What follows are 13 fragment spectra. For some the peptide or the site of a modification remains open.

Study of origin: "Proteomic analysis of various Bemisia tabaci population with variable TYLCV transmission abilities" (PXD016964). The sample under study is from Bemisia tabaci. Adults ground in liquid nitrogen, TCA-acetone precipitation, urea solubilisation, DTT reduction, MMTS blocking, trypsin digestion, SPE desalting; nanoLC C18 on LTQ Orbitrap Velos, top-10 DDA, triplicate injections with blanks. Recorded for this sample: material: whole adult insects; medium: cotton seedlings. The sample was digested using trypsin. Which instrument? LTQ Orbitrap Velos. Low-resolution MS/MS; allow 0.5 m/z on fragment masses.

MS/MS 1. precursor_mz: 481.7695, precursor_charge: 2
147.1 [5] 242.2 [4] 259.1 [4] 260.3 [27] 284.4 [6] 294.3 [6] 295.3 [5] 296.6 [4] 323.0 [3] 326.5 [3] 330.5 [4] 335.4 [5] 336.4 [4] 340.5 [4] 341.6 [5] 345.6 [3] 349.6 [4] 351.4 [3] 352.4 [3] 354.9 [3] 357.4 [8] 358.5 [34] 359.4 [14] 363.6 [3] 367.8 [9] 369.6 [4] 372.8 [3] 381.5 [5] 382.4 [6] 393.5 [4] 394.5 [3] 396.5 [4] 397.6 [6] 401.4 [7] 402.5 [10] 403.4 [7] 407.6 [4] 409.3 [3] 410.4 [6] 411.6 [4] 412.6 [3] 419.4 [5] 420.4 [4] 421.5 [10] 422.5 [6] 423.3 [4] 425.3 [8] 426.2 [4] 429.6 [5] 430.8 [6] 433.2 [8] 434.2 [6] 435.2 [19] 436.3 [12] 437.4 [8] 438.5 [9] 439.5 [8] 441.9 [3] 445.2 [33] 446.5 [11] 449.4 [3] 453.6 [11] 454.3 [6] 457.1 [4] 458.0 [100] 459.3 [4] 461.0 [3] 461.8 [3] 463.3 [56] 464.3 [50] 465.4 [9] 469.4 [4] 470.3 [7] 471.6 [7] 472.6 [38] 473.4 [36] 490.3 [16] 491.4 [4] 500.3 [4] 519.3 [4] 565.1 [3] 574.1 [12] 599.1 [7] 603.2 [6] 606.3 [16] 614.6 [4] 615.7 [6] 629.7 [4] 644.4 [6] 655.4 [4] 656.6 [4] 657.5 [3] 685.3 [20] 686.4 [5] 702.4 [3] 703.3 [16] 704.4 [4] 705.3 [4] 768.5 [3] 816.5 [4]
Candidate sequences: unknown

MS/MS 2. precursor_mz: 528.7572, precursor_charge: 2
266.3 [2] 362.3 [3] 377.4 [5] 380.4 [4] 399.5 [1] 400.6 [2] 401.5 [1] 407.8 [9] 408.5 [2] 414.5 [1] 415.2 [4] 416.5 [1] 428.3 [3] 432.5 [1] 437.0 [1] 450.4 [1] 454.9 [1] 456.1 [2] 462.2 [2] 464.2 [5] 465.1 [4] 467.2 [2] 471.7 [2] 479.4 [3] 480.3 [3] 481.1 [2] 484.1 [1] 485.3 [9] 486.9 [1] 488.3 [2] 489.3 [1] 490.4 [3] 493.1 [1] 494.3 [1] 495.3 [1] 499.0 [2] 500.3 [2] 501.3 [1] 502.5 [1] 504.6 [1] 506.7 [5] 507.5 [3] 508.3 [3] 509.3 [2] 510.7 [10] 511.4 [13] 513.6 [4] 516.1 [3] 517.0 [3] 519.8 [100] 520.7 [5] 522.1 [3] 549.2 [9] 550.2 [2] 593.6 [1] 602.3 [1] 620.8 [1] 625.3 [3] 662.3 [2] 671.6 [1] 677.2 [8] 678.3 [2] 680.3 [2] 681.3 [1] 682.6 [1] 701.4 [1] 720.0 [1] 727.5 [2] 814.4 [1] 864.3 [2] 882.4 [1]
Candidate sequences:
1. ELHKGDSDR [85%]
2. something else [15%]
Explained intensity: 51%
Marked peaks: 362.3 [b(3)-H2O], 377.4 [y(3)], 380.4 [b(3)], 407.8 [y(7)^2], 464.2 [y(8)^2], 490.4 [b(4)-H2O], 519.8 [prec-H2O^2], 549.2 [y(5)], 550.2 [y(5)+i], 662.3 [b(6)-H2O], 677.2 [y(6)], 678.3 [y(6)+i]

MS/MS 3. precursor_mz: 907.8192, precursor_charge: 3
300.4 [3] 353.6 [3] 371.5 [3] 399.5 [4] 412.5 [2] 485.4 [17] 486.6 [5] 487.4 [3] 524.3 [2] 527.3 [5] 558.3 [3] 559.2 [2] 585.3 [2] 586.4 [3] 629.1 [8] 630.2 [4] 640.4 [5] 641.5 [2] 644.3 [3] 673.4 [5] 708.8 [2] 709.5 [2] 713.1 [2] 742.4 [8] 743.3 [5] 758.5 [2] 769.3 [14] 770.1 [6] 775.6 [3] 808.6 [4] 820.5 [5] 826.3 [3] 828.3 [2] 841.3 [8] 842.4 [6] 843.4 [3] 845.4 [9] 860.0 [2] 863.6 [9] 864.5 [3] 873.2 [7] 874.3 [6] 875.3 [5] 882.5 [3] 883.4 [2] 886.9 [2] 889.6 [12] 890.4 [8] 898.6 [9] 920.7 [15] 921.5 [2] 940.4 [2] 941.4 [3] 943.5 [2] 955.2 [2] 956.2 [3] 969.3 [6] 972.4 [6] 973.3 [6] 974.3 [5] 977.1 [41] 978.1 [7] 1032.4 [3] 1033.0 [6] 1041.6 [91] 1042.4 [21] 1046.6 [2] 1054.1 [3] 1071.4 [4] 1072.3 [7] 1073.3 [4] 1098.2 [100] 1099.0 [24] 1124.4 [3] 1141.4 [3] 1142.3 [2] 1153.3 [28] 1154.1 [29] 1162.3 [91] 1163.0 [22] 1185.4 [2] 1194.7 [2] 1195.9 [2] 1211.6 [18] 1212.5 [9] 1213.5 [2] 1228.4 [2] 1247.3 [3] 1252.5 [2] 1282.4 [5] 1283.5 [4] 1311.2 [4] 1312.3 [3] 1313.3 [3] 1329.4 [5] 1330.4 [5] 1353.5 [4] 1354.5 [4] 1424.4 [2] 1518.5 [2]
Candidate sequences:
1. LDAVQIEINPLVETDKNNVIAVDAK [90%]
Explained intensity: 52%
From protein: Succinate--CoA ligase [GDP-forming] subunit beta, mitochondrial (BEMITA_LOCUS2141, A0A9P0A1W0)
Marked peaks: 485.4 [y(5)-H2O], 486.6 [y(5)-H2O+i], 527.3 [b(5)], 640.4 [b(6)], 641.5 [b(6)+i], 769.3 [b(7)], 863.6 [y(16)^2], 882.5 [b(8)], 883.4 [b(8)+i], 920.7 [y(17)^2], 943.5 [y(9)], 977.1 [y(18)^2], 1041.6 [y(19)^2], 1098.2 [y(20)^2], 1153.3 [y(21)-H2O^2], 1162.3 [y(21)^2], 1211.6 [y(22)^2], 1247.3 [y(23)^2]

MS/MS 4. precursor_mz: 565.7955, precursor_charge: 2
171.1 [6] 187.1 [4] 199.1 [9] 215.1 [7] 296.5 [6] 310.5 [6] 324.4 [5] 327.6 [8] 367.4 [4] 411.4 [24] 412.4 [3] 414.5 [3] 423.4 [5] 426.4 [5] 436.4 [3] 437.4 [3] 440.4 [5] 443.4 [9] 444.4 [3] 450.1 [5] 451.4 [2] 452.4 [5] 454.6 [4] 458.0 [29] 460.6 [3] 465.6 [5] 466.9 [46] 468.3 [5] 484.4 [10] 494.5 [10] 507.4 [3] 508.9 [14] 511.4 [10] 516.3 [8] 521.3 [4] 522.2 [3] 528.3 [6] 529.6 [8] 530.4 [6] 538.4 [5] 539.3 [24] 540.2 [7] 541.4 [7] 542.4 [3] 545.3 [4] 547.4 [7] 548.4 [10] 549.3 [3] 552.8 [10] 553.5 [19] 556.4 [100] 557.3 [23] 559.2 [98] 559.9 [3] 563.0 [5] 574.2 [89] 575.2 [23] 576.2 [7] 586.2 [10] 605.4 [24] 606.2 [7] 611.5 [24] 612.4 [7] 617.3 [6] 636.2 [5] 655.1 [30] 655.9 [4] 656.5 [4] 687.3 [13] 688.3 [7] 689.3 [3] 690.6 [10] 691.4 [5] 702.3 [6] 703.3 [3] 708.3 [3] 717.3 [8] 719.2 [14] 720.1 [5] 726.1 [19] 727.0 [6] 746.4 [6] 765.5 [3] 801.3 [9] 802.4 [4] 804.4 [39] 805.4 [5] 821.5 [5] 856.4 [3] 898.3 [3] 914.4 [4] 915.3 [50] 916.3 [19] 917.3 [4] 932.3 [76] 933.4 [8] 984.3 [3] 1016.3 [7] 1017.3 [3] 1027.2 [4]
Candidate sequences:
1. VVQSMYIYK [90%]
Explained intensity: 27%
From protein: Uncharacterized protein (BEMITA_LOCUS10773, A0A9P0AK60)
Marked peaks: 171.1 [a(2)], 199.1 [b(2)], 466.9 [y(7)^2], 545.3 [b(5)], 556.4 [prec-H2O^2], 586.2 [y(4)], 708.3 [b(6)], 717.3 [y(5)], 804.4 [y(6)], 805.4 [y(6)+i], 821.5 [b(7)], 914.4 [y(7)-H2O], 932.3 [y(7)], 933.4 [y(7)+i], 984.3 [b(8)]

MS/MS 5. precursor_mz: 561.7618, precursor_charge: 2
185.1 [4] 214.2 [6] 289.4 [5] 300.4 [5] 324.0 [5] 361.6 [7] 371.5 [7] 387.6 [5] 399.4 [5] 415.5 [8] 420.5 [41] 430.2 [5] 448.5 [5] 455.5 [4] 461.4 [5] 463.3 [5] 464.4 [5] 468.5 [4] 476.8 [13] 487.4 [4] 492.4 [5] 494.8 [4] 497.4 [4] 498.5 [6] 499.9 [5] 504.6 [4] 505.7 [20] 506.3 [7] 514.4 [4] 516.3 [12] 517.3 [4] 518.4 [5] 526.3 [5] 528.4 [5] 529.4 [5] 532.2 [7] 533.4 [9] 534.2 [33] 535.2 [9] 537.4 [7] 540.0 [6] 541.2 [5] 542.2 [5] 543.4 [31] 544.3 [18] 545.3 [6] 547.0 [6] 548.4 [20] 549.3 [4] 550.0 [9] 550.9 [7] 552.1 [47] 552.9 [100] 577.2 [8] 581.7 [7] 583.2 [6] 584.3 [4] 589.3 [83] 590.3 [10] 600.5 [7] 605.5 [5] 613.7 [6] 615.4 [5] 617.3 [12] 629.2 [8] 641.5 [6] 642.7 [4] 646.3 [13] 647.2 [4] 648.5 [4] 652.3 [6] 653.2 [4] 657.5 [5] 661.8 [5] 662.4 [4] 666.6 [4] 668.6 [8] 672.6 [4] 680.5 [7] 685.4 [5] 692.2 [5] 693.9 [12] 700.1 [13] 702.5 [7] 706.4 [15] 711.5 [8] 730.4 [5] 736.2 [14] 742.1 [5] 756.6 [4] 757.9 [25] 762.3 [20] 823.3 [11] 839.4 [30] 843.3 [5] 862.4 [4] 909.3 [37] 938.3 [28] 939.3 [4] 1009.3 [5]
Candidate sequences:
1. IADSFPGMER [60%]
2. something else [40%]
Marked peaks: 185.1 [b(2)], 505.7 [y(9)^2], 516.3 [b(5)-H2O], 517.3 [b(5)-H2O+i], 534.2 [b(5)], 535.2 [b(5)+i], 552.9 [prec-H2O^2], 589.3 [y(5)], 590.3 [y(5)+i], 736.2 [y(6)], 823.3 [y(7)], 938.3 [y(8)], 939.3 [y(8)+i], 1009.3 [y(9)]

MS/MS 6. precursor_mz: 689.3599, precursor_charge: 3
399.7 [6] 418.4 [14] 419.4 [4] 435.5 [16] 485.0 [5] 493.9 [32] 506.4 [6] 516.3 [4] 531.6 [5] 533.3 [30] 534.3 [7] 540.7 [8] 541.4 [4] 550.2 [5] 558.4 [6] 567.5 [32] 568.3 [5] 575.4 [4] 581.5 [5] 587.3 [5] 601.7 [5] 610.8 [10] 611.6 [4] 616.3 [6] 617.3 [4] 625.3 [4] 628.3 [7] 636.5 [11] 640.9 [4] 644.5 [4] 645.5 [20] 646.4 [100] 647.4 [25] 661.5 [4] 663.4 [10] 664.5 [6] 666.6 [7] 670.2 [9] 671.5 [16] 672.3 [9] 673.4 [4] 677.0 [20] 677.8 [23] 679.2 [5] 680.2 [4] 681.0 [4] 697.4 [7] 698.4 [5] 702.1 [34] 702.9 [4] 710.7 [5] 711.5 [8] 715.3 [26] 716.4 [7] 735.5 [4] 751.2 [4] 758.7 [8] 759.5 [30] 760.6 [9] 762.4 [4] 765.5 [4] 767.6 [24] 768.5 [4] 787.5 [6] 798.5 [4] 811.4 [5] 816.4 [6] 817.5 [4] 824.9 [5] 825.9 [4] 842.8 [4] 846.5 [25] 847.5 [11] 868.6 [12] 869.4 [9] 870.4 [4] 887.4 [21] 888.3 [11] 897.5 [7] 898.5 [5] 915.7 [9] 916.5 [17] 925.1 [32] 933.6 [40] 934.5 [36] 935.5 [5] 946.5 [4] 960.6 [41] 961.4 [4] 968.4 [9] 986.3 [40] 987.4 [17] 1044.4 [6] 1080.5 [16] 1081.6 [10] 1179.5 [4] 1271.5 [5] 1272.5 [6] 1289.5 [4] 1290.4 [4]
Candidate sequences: none found

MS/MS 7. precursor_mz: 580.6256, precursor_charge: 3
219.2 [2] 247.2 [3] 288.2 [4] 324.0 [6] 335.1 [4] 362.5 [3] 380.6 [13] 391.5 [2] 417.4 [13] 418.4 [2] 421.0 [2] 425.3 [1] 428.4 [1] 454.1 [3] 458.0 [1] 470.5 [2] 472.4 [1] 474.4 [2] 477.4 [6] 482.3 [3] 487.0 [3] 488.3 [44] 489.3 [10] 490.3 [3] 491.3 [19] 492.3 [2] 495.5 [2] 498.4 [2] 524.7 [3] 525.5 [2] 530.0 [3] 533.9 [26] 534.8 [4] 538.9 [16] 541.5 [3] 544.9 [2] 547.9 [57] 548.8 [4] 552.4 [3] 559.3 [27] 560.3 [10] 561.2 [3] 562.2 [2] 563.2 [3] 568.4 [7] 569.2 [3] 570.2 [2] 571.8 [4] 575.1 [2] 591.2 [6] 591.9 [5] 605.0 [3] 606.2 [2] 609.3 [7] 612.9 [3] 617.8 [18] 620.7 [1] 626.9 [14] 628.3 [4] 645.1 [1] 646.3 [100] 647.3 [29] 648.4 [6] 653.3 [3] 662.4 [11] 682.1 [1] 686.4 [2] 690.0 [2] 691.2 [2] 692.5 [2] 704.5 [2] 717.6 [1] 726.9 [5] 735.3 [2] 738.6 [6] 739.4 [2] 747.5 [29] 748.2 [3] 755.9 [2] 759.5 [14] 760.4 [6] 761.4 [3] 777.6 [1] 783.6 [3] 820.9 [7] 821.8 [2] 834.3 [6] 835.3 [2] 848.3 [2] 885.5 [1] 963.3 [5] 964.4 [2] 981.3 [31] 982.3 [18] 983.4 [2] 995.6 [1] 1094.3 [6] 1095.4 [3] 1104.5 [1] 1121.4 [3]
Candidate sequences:
1. GITFSDNVM[+15.9949]LLEAASR [60%]
2. something else [40%]
Marked peaks: 380.6 [y(7)^2], 488.3 [b(5)-H2O], 489.3 [b(5)-H2O+i], 491.3 [b(9)^2], 538.9 [b(10)-H2O^2], 547.9 [b(10)^2], 617.8 [y(11)^2], 628.3 [y(6)-H2O], 646.3 [y(6)], 647.3 [y(6)+i], 759.5 [y(7)], 760.4 [y(7)+i], 834.3 [b(8)], 835.3 [b(8)+i], 981.3 [b(9)], 982.3 [b(9)+i]

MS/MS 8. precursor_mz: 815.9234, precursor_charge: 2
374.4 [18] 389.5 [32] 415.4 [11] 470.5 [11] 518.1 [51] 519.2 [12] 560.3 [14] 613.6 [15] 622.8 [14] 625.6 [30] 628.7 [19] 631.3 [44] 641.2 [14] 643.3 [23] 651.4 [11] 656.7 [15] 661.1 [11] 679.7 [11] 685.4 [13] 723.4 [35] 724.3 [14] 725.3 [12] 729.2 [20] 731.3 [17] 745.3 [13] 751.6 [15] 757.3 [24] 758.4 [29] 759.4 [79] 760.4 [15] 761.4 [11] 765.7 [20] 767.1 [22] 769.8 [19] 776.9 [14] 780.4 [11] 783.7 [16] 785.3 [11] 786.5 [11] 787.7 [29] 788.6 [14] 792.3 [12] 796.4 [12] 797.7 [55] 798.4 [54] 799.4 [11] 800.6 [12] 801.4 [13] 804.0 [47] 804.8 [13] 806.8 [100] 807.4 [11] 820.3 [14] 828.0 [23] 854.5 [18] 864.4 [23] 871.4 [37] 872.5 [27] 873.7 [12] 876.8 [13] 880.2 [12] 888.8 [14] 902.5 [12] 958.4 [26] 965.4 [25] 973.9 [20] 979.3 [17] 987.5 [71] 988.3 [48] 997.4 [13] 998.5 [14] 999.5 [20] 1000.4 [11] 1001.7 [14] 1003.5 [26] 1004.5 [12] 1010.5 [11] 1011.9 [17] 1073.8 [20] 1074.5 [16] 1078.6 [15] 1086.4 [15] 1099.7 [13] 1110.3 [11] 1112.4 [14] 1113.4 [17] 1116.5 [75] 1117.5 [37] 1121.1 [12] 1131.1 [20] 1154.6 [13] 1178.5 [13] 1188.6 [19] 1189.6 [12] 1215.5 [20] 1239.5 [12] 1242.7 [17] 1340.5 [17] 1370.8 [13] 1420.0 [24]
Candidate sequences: none found

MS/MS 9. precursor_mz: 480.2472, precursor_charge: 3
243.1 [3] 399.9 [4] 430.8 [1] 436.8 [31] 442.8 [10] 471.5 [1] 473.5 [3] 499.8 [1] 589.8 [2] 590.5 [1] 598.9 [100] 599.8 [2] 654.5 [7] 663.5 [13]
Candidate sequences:
1. [+42.0106]-AEPTGLSHEEAKK [75%]
2. something else [25%]
Marked peaks: 243.1 [b(2)], 436.8 [y(12)-H2O^3], 442.8 [y(12)^3], 589.8 [y(11)-H2O^2], 598.9 [y(11)^2], 654.5 [y(12)-H2O^2], 663.5 [y(12)^2]

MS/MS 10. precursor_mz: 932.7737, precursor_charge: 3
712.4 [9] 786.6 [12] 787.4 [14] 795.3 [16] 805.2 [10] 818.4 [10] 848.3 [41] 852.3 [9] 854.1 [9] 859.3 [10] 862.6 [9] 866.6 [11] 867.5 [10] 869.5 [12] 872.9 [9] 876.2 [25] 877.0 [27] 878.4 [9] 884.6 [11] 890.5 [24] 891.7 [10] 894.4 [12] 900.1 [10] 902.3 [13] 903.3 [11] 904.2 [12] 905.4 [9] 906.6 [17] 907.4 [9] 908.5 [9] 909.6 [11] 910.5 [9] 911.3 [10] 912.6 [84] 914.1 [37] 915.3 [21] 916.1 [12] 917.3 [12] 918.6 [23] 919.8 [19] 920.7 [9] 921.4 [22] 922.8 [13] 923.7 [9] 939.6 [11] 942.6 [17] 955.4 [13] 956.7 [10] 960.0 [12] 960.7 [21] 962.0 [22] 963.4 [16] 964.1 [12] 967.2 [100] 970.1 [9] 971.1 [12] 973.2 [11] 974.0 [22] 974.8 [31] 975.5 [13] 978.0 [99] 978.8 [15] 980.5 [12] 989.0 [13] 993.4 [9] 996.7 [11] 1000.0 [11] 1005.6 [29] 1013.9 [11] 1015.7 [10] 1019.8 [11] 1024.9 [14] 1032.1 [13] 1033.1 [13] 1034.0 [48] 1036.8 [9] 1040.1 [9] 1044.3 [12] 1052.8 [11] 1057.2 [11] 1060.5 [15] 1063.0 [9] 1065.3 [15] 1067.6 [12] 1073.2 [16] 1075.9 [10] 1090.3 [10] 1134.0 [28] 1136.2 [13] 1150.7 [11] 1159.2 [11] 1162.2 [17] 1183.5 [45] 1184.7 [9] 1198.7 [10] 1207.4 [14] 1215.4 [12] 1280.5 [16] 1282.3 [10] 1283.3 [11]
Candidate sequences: no confident match

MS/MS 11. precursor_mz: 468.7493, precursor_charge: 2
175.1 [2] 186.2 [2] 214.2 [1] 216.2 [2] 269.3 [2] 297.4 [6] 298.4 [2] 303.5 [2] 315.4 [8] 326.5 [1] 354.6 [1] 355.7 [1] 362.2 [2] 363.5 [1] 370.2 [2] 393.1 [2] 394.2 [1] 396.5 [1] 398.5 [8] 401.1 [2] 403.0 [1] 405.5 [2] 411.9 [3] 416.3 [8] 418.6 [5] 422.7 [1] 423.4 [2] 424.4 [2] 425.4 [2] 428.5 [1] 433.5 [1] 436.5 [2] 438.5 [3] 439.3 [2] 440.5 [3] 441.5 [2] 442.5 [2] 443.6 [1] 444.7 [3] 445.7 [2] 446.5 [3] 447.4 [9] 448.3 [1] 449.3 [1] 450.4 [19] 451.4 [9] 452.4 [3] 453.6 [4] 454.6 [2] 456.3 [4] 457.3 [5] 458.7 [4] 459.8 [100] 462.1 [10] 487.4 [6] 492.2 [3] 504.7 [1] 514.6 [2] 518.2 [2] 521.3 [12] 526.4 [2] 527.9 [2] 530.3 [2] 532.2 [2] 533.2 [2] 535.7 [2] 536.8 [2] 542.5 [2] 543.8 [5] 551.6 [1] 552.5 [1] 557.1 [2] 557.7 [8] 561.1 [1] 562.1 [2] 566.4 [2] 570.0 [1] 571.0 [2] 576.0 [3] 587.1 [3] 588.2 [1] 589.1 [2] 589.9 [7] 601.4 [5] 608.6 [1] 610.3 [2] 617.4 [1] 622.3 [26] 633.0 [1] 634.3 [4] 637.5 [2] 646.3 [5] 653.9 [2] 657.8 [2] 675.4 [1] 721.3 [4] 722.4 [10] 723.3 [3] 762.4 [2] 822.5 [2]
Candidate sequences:
1. TNSFLAAGR [20%]
2. SKSSERSR [15%]
3. something else [65%]
More than one peptide fits the precursor and some of the fragments.
Marked peaks, taking the likeliest candidate: 175.1 [y(1)], 450.4 [b(4)], 459.8 [prec-H2O^2], 487.4 [y(5)], 721.3 [y(7)], 762.4 [b(8)]

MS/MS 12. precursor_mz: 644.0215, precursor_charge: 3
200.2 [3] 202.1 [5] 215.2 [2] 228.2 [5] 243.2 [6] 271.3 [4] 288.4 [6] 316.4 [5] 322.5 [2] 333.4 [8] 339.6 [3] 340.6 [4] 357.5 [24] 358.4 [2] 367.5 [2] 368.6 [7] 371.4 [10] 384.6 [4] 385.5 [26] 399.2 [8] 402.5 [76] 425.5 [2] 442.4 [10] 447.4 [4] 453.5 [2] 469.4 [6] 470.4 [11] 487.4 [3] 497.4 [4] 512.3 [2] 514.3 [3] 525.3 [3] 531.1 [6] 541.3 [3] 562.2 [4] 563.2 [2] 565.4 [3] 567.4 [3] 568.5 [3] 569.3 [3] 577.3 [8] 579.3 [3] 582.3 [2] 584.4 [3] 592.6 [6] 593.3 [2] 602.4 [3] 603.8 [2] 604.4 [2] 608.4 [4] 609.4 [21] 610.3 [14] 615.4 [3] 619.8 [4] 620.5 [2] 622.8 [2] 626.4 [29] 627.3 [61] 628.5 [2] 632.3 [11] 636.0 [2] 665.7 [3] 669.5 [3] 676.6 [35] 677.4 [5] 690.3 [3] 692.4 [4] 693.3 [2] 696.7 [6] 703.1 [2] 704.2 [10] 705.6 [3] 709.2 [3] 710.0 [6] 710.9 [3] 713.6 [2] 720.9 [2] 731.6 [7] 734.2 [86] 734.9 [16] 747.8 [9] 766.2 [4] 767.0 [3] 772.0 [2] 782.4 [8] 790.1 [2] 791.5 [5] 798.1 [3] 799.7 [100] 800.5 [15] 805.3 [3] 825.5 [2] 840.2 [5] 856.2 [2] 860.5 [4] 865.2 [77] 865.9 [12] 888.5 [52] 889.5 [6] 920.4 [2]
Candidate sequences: unidentified

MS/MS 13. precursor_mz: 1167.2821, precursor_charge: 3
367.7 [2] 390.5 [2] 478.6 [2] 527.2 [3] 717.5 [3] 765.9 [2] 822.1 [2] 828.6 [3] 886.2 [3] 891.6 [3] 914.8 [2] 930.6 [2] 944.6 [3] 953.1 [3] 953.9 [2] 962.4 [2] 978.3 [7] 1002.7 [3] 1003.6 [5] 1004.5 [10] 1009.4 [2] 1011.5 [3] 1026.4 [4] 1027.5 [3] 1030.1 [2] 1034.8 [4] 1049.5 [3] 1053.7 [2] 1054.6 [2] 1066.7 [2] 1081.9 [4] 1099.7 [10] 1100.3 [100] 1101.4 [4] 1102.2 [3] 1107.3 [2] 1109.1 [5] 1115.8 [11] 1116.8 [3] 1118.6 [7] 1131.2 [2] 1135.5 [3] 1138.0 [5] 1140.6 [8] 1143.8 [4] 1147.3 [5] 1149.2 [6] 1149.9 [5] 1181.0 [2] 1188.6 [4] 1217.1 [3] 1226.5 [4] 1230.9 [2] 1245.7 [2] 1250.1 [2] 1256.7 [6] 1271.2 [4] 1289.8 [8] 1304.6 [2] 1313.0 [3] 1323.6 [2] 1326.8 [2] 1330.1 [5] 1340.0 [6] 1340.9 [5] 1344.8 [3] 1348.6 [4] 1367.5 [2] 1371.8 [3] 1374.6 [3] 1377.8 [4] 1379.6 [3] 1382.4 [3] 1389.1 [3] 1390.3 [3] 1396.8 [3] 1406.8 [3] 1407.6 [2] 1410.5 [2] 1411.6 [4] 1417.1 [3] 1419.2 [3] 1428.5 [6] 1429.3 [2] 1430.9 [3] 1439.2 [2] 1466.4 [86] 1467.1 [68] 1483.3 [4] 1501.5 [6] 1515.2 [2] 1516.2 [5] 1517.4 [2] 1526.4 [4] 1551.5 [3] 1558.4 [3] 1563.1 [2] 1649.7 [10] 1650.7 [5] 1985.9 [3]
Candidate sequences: no reliable match